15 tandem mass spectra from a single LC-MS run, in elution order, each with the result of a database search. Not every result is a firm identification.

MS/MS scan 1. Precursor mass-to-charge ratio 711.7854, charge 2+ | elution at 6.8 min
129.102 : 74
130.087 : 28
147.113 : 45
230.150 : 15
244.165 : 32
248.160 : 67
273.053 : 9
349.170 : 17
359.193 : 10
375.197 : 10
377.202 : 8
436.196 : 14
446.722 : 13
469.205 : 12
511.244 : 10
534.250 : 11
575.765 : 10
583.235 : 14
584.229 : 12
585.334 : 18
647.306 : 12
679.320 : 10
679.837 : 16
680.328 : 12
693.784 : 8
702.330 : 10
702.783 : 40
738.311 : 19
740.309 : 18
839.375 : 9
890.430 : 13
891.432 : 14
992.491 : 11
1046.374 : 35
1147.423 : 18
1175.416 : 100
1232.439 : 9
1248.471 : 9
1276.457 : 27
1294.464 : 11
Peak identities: {"147.113": "y1 +K", "248.160": "y2 +T", "377.202": "y3 +E", "446.722": "y7 2+", "511.244": "y8 2+ +E", "575.765": "y9 2+ +E", "273.053": "b2 +C(+39.99)E", "1046.374": "b8", "1175.416": "b9 +E", "1276.457": "b10 +T", "129.102": "y1-H2O", "130.087": "y1-NH3", "230.150": "y2-H2O", "359.193": "y3-H2O", "1147.423": "a9", "1248.471": "a10", "702.783": "parent-H2O 2+"}
Candidate peptides:
1. C(+39.99)EEEERTEETK - 0.75
2. something else - 0.25
Measured neutral mass: 1421.556 Da

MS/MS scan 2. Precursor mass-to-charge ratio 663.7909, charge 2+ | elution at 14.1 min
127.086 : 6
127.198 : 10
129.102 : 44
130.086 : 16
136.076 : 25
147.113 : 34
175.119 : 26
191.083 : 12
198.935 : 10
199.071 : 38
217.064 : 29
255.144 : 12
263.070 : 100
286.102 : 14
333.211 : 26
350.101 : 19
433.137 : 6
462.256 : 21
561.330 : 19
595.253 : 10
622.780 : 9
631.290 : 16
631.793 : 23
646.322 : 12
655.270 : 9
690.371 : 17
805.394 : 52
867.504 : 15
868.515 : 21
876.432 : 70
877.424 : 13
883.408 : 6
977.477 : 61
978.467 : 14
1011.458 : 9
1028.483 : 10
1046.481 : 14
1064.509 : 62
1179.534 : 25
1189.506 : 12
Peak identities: {"147.113": "y1 +K", "333.211": "y3 +SV", "462.256": "y4 +E", "561.330": "y5 +V", "690.371": "y6 +E", "805.394": "y7 +N(+0.98)", "876.432": "y8 +A", "977.477": "y9 +T", "1064.509": "y10 +S", "1179.534": "y11 +D", "263.070": "b2 +M(+15.99)D", "350.101": "b3 +S", "129.102": "y1-H2O", "130.086": "y1-NH3", "199.071": "b2-CH4SO", "286.102": "b3-CH4SO", "433.137": "b4-H2O", "631.793": "parent-CH4SO 2+", "655.270": "parent-NH3 2+"}
Candidate peptides:
1. M(+15.99)DSTAN(+0.98)EVESVK - 0.99
Mods: oxidation on M1 and deamidation on N6
Measured neutral mass: 1325.567 Da
Stretches of unproven order: S10-V11

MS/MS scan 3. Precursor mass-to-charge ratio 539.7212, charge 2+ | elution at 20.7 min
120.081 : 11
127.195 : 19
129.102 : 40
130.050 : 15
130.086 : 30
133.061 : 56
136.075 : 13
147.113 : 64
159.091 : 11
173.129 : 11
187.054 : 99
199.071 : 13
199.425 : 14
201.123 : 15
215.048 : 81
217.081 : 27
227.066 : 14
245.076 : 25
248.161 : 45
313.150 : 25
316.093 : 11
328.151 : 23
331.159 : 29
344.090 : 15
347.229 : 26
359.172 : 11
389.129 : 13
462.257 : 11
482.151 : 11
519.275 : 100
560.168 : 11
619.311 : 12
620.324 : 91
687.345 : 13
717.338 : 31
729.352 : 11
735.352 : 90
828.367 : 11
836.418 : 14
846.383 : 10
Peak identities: {"147.113": "y1 +K", "248.161": "y2 +T", "347.229": "y3 +V", "462.257": "y4 +D", "519.275": "y5 +G", "620.324": "y6 +T", "735.352": "y7 +D", "215.048": "b2 +C(+39.99)A", "344.090": "b3 +E", "560.168": "b5 +DT", "129.102": "y1-H2O", "130.086": "y1-NH3", "717.338": "y7-H2O", "359.172": "y7-H2O 2+", "846.383": "y8-H2O", "187.054": "a2", "316.093": "a3", "173.129": "int VT-CO", "199.071": "int DT-H2O", "201.123": "int VT", "217.081": "int DT", "227.066": "int ED-H2O", "245.076": "int ED", "389.129": "int DTGD"}
Candidate peptides:
1. C(+39.99)AEDTGDVTK - 0.75
2. something else - 0.25
Measured neutral mass: 1077.428 Da

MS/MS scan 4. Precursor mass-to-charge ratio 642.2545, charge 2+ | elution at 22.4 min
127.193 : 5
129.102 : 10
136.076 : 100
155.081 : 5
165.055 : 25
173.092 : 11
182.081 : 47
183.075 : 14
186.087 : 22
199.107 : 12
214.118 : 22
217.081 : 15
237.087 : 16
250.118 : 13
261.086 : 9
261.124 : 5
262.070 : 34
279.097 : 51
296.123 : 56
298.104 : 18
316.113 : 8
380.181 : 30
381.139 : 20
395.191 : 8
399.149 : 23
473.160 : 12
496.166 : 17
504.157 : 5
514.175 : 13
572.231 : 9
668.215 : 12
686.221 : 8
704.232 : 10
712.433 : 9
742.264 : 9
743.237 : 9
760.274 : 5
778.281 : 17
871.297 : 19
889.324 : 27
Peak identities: {"182.081": "y1 +Y", "296.123": "y2 +N", "395.191": "y3 +V", "316.113": "b3 +EAD", "704.232": "b7", "279.097": "y2-NH3", "183.075": "b2-H2O", "298.104": "b3-H2O", "399.149": "b4-H2O", "514.175": "b5-H2O", "686.221": "b7-H2O", "871.297": "b9-H2O", "173.092": "a2", "186.087": "int GQ", "214.118": "int VN", "217.081": "int DT", "136.076": "imm Y"}
Candidate peptides:
1. EADTDGDGQVNY - 0.90
Mods: none
Measured neutral mass: 1282.494 Da
Cleavage: one end was not made by the enzyme
Stretches of unproven order: E1-D3, T4-D7, G8-Q9

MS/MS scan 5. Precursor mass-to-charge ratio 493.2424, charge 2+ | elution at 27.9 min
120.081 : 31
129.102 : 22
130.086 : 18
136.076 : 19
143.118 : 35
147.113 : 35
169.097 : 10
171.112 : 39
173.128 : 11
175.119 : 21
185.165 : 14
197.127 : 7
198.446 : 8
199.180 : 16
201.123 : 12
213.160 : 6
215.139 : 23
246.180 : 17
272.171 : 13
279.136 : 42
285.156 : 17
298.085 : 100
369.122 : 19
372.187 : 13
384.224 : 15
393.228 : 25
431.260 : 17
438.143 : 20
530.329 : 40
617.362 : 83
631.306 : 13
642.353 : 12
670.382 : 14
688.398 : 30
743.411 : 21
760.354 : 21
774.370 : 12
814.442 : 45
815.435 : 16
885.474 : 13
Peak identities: {"147.113": "y1 +K", "246.180": "y2 +V", "431.260": "y4 +NA", "530.329": "y5 +V", "617.362": "y6 +S", "688.398": "y7 +A", "393.228": "y8 2+ +P", "298.085": "b3 +C(+39.99)GP", "369.122": "b4 +A", "129.102": "y1-H2O", "130.086": "y1-NH3", "670.382": "y7-H2O", "384.224": "y8-H2O 2+", "438.143": "b5-H2O", "143.118": "int AV-CO", "169.097": "int PA", "171.112": "int AV", "285.156": "int VNA", "372.187": "int ASVN"}
Candidate peptides:
1. C(+39.99)GPASVNAVK - 0.75
2. something else - 0.25
Measured neutral mass: 984.470 Da

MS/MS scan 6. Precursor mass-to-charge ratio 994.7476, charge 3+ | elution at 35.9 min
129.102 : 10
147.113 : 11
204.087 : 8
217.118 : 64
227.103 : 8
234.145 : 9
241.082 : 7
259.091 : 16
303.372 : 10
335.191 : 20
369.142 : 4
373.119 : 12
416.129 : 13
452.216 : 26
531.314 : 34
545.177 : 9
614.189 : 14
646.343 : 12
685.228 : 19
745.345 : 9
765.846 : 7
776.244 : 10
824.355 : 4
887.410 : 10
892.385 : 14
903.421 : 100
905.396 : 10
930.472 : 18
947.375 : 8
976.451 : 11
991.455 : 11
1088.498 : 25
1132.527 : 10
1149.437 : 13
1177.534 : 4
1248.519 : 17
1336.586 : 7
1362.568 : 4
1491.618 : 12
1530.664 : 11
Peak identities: {"147.113": "y1 +K", "234.145": "y2 +S", "335.191": "y3 +T", "531.314": "y5 +PV", "646.343": "y6 +D", "903.421": "y8 +PC(+57.02)", "452.216": "y8 2+", "1088.498": "y10 +GQ", "745.345": "b7", "905.396": "b8 +C(+57.02)", "1149.437": "b10 +ED", "1248.519": "b11 +V", "1362.568": "b12 +N", "1491.618": "b13 +E", "947.375": "b16 2+ +C(+57.02)NQ", "129.102": "y1-H2O", "217.118": "y2-NH3", "373.119": "int PC(+57.02)D"}
Candidate peptides:
1. KANSNTEC(+57.02)EDVNEC(+57.02)NQGQPC(+57.02)DPVTSK as its M+1 isotope - 0.85
2. KANSNTEC(+57.02)EDVNEC(+57.02)N(+0.98)QGQPC(+57.02)DPVTSK - 0.10
Mods: carbamidomethylation on C8, carbamidomethylation on C14 and carbamidomethylation on C20
Measured neutral mass: 2981.221 Da (M+1 peak)
Stretches of unproven order: K1-E7, E9-D10, C14-Q16, G17-Q18, P19-C20, P22-V23

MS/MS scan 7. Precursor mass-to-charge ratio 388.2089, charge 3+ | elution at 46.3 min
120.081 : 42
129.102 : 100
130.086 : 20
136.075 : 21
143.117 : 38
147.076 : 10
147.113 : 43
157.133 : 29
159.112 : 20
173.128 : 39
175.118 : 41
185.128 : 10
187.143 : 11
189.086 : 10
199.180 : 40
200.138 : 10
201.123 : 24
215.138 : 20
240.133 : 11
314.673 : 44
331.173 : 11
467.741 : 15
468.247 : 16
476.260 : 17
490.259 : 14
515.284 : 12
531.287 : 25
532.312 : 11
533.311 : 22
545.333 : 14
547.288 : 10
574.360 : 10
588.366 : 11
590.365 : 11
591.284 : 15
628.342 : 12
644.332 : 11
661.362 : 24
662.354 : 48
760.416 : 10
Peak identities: {"147.113": "y1 +K", "515.284": "b4", "644.332": "b5 +E", "129.102": "y1-H2O", "130.086": "y1-NH3", "240.133": "b2-H2O"}
Candidate peptides:
1. KEEKELEEK as its M+1 isotope - 0.45
2. ELKERTGSSR - 0.05
3. something else - 0.50
Measured neutral mass: 1161.605 Da (M+1 peak)

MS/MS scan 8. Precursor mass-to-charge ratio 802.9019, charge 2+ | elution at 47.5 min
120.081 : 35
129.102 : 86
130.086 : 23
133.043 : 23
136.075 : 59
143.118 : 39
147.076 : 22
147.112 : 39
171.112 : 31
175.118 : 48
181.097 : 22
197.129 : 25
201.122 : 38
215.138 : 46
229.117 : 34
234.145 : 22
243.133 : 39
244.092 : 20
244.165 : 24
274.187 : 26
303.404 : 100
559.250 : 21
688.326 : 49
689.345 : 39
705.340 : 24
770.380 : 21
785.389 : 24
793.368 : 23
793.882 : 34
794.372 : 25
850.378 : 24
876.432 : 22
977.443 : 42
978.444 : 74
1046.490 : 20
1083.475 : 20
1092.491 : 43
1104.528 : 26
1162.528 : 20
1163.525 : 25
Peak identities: {"147.112": "y1 +K", "234.145": "y2 +S", "705.340": "y6", "1163.525": "y10", "201.122": "b2 +IS", "129.102": "y1-H2O", "130.086": "y1-NH3"}
Candidate peptides:
1. ISQLESELN(+0.98)DLQSK - 0.40
2. ISQLESELNDLQ(+0.98)SK - 0.20
3. something else - 0.40
Measured neutral mass: 1603.789 Da

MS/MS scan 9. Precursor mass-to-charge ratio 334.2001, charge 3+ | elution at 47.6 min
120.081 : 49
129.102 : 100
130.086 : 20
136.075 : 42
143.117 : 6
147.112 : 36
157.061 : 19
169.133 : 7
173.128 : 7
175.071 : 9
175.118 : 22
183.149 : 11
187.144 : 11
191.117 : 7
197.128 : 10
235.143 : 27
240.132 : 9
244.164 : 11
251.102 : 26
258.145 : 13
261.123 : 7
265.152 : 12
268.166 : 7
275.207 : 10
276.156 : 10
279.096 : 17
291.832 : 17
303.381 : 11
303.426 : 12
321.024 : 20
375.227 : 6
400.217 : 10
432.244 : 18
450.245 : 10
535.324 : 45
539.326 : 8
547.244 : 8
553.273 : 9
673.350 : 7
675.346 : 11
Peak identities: {"147.112": "y1 +K", "276.156": "y2 +E", "375.227": "y3 +V", "432.244": "y4 +G", "265.152": "y5 2+ +P", "673.350": "y7 +SG", "129.102": "y1-H2O", "130.086": "y1-NH3", "258.145": "y2-H2O"}
Candidate peptides:
1. VKVSGPGVEK as its M+1 isotope - 0.99
Mods: none
Measured neutral mass: 999.578 Da (M+1 peak)
Stretches of unproven order: V1-V3, S4-G5

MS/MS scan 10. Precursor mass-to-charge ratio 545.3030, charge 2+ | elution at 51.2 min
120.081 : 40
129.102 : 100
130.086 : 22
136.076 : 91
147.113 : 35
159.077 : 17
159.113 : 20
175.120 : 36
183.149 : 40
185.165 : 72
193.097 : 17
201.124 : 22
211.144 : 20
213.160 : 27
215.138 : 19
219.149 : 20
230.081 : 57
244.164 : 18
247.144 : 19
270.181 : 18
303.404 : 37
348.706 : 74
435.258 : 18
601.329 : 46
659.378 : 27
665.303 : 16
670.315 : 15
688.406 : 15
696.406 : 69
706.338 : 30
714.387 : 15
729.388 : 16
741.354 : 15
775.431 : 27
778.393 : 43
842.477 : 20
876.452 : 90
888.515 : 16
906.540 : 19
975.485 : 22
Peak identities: {"175.120": "y1 +R", "706.338": "y6", "876.452": "y8 +GL", "213.160": "b2 +VL", "270.181": "b3 +G", "185.165": "a2"}
Candidate peptides:
1. VLGLSEEVSR as its M+1 isotope - 0.55
2. something else - 0.45
Measured neutral mass: 1088.591 Da (M+1 peak)

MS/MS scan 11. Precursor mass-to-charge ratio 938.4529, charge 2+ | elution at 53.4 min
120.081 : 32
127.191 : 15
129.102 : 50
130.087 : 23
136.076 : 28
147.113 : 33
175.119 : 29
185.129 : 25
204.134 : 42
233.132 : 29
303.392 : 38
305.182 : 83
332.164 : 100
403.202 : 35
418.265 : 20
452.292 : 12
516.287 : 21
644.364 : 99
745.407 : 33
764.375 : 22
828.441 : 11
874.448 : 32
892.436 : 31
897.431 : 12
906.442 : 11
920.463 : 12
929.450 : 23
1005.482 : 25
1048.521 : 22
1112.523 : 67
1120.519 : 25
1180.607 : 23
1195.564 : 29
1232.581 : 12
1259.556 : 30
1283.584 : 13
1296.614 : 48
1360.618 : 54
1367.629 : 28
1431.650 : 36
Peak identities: {"147.113": "y1 +K", "204.134": "y2 +G", "305.182": "y3 +T", "418.265": "y4 +I", "644.364": "y6 +PE", "745.407": "y7 +T", "1259.556": "y11", "1360.618": "y12 +T", "1431.650": "y13 +A", "185.129": "b2 +IA", "332.164": "b3 +M(+15.99)", "516.287": "b5 +LA", "129.102": "y1-H2O", "130.087": "y1-NH3", "929.450": "parent-H2O 2+", "403.202": "int AM(+15.99)LA", "136.076": "imm Y"}
Candidate peptides:
1. IAM(+15.99)LATMGYM(+31.99)TPEITGK - 0.50
2. IAM(+15.99)LATM(+31.99)GYMTPEITGK - 0.35
Measured neutral mass: 1874.891 Da

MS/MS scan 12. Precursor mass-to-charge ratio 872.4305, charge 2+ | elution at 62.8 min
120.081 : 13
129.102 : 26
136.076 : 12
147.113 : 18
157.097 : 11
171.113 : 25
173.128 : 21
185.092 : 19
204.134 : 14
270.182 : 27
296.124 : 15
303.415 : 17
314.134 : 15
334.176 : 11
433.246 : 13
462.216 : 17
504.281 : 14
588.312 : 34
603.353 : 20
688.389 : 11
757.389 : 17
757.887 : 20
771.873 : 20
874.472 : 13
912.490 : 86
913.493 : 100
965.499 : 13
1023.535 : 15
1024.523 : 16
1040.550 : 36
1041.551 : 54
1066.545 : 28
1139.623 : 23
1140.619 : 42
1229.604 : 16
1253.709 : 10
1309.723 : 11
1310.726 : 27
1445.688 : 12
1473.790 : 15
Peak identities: {"147.113": "y1 +K", "204.134": "y2 +G", "462.216": "y4 +EE", "688.389": "y6 +LI", "874.472": "y7 +W", "757.389": "y14 2+", "129.102": "y1-H2O", "757.887": "y14 2+ isotope"}
Candidate peptides:
1. NDPSGNNGLWLIEEGK as its M+1 isotope - 0.80
2. something else - 0.20
Measured neutral mass: 1742.846 Da (M+1 peak)

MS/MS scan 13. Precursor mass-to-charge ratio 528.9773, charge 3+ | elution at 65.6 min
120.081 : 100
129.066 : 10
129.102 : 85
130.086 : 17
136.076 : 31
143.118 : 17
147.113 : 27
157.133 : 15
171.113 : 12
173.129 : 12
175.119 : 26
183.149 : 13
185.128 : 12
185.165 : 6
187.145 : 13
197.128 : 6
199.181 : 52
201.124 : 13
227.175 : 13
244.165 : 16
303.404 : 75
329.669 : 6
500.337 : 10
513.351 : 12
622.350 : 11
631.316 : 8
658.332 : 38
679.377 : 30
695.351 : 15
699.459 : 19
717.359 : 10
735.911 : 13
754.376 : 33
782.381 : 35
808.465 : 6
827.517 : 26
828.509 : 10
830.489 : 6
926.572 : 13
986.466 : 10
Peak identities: {"147.113": "y1 +K", "244.165": "y2 +P", "513.351": "y4 +LR", "699.459": "y6 +SV", "827.517": "y7 +Q", "926.572": "y8 +V", "622.350": "y11 2+ +STE", "679.377": "y12 2+ +N", "735.911": "y13 2+ +I", "227.175": "b2 +II", "658.332": "b6", "129.102": "y1-H2O", "130.086": "y1-NH3", "199.181": "a2"}
Candidate peptides:
1. IINSTEVQSVLRPK as its M+1 isotope - 0.99
Mods: none
Measured neutral mass: 1583.910 Da (M+1 peak)
Stretches of unproven order: S4-E6, S9-V10, L11-R12

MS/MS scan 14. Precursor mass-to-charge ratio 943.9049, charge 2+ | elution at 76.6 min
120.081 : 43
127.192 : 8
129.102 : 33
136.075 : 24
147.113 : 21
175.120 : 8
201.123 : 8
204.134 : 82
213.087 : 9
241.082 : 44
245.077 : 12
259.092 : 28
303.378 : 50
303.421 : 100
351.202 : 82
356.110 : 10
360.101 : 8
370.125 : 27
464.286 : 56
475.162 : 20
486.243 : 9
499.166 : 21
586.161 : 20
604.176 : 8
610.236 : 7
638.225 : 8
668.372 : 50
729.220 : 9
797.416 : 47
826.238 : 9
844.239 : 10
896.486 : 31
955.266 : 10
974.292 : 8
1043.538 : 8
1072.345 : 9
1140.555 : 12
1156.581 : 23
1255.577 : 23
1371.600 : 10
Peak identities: {"147.113": "y1 +K", "204.134": "y2 +G", "351.202": "y3 +F", "464.286": "y4 +L", "668.372": "y6 +GF", "797.416": "y7 +E", "896.486": "y8 +V", "1140.555": "y10 +DE", "1255.577": "y11 +D", "129.102": "y1-H2O", "241.082": "b2-NH3", "370.125": "b3-NH3", "499.166": "b4-NH3", "729.220": "b6-NH3", "844.239": "b7-NH3", "245.077": "int ED", "259.092": "int EE", "360.101": "int EDD", "120.081": "imm F"}
Candidate peptides:
1. QEEEDDDEVEGFLFGK as its M+1 isotope - 0.75
2. Q(+0.98)EEEDDDEVEGFLFGK - 0.20
Measured neutral mass: 1885.795 Da (M+1 peak)

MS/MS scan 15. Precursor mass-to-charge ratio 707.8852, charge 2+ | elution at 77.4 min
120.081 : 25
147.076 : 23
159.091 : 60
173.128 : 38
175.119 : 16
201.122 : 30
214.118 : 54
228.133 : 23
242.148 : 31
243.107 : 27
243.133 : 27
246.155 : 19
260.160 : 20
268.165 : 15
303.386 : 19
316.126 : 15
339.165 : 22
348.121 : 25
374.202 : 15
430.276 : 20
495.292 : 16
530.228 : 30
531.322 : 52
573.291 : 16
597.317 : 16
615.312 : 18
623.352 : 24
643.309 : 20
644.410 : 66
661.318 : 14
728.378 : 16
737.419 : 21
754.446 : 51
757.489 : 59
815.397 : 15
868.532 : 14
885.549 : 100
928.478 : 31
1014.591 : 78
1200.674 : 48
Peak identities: {"260.160": "y2 +QL", "374.202": "y3 +N", "754.446": "y7", "201.122": "b2 +SI", "661.318": "b6", "815.397": "b8 +PG", "928.478": "b9 +I", "242.148": "y2-H2O", "243.133": "y2-NH3", "737.419": "y7-NH3", "530.228": "b5-H2O", "643.309": "b6-H2O", "173.128": "a2", "268.165": "int LPG", "348.121": "int AEM(+15.99)", "495.292": "int PGILN", "623.352": "int PGILNQ"}
Candidate peptides:
1. SIAEM(+15.99)LPGILNQL - 0.99
Mods: oxidation on M5
Measured neutral mass: 1413.756 Da
Cleavage: one end was not made by the enzyme
Stretches of unproven order: S1-I2, A3-L6, P7-G8, Q12-L13

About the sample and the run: Digested with trypsin. The method of fragmentation was HCD.